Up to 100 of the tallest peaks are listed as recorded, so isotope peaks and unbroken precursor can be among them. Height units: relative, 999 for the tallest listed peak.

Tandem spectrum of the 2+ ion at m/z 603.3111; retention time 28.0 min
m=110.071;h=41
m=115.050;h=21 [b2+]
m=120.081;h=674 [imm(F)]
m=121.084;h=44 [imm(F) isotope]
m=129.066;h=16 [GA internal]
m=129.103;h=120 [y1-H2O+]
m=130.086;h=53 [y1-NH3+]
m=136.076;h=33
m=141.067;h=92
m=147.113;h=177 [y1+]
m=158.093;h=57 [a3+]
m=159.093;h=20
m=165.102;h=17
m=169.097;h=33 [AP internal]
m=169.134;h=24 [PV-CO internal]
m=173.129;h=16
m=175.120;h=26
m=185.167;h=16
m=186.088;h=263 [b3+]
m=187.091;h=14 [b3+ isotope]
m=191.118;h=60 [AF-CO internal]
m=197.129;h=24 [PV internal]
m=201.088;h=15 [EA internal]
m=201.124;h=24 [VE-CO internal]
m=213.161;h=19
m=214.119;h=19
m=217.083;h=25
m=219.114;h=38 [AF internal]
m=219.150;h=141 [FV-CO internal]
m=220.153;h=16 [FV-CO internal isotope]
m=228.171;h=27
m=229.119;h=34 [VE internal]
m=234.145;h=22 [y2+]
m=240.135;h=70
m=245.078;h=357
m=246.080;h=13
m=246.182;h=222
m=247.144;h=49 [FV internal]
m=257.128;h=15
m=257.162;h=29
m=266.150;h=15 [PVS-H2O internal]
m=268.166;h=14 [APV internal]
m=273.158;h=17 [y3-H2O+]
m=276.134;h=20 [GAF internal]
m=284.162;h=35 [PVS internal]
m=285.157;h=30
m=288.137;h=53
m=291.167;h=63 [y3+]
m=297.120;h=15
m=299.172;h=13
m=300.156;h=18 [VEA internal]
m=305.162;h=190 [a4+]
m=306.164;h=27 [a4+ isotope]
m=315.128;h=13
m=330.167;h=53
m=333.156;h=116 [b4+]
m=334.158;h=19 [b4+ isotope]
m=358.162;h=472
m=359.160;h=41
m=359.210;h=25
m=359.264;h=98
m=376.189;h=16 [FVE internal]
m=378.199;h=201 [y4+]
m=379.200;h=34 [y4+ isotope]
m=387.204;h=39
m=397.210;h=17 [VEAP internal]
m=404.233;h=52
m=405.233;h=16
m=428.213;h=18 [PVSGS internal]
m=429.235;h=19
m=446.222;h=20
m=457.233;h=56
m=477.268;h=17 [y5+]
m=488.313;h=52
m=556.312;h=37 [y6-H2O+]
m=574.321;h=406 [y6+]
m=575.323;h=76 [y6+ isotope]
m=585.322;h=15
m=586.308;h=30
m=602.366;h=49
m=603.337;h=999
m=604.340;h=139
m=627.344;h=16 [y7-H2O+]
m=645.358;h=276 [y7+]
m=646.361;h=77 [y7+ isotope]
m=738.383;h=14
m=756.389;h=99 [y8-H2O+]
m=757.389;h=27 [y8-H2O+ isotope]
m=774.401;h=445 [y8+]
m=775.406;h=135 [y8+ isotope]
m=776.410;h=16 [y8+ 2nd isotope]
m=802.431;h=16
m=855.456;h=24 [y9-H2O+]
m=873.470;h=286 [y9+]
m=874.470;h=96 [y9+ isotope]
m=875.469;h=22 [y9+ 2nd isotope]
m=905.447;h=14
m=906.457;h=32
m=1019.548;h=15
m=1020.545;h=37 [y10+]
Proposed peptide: GGAFVEAPVSGSK (high)
Monoisotopic mass: 1204.6088 Da | Precursor error: -1.0 ppm | Matched intensity: 58% | Bonds covered: 11 of 12

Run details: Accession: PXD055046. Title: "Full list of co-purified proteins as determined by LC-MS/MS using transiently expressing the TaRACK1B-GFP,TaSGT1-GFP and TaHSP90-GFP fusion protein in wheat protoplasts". Organism of origin: Triticum aestivum. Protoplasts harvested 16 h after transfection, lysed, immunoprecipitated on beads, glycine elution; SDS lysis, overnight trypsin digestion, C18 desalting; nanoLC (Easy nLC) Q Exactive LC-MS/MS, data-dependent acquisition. Recorded for this sample: material: protoplasts; genotype: transient expression of TaSGT1-GFP; treatment: bait TaSGT1-GFP; time: 16 h after transfection; extract: immunoprecipitation eluate. The protease here was trypsin. Fragmented using HCD.